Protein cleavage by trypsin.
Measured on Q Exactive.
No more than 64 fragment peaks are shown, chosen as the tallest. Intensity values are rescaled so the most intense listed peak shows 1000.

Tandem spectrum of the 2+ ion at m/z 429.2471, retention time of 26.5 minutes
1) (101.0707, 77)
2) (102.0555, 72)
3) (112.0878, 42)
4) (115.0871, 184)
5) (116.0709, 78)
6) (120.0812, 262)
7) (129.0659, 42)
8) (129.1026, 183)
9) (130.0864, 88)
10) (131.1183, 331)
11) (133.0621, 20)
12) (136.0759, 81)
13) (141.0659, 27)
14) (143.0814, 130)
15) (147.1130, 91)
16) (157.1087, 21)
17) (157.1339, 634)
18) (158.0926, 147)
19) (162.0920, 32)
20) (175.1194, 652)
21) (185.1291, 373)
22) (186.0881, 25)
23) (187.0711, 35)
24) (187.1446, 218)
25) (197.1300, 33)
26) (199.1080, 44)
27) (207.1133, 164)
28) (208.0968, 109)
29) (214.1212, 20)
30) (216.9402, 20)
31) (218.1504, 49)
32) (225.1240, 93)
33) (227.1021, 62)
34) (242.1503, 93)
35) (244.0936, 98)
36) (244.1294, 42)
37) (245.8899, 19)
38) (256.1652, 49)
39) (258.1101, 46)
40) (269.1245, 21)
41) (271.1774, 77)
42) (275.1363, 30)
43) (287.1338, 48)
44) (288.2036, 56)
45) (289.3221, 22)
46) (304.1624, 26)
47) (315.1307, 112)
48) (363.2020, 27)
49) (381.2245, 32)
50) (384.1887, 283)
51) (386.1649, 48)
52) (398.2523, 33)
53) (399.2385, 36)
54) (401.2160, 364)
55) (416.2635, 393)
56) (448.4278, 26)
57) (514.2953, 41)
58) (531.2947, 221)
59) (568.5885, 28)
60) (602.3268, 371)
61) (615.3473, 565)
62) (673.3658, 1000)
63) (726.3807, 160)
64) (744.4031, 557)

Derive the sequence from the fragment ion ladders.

From precursor m/z 429.2471 and charge 2+, the neutral mass comes to 856.480 Da.

y series, read from the C-terminus, beginning at water plus a proton (19.018):
y1 175.1194: +156.1016 = R
y2 288.2036: +113.0842 = L/I
y3 416.2635: +128.0599 = Q
y4 531.2947: +115.0312 = D
y5 602.3268: +71.0321 = A
y6 673.3658: +71.0390 = A
y7 744.4031: +71.0373 = A
From the final y ion to the whole peptide (MH+): 113.08 = L/I

With a proton (1.007) as the starting point, the b ladder from the N-terminus reads:
b2 185.1291: +184.1218 = tentatively A + L/I, order unknown
b3 256.1652: +71.0361 = A

Matched to LAAADQLR, 856.477 Da calc. The steps do not tell L from I, so the letters chosen there are not shown by the ladders.

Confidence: confident
Interpreted peaks: y1 at 175.1194, y2 at 288.2036, y3 at 416.2635, y4 at 531.2947, y5 at 602.3268, y6 at 673.3658, y7 at 744.4031, b2 at 185.1291, b3 at 256.1652, y1-H2O at 157.1087, y1-NH3 at 158.0926, y2-NH3 at 271.1774, y3-H2O at 398.2523, y3-NH3 at 399.2385, a2 at 157.1339, int(AA-CO) at 115.0871, int(AA) at 143.0814, int(AD) at 187.0711, int(AAA) at 214.1212, int(QL) at 242.1503, int(DQ) at 244.0936, int(AAD) at 258.1101, int(ADQ) at 315.1307, Q immonium at 101.0707, R-NH3 immonium at 112.0878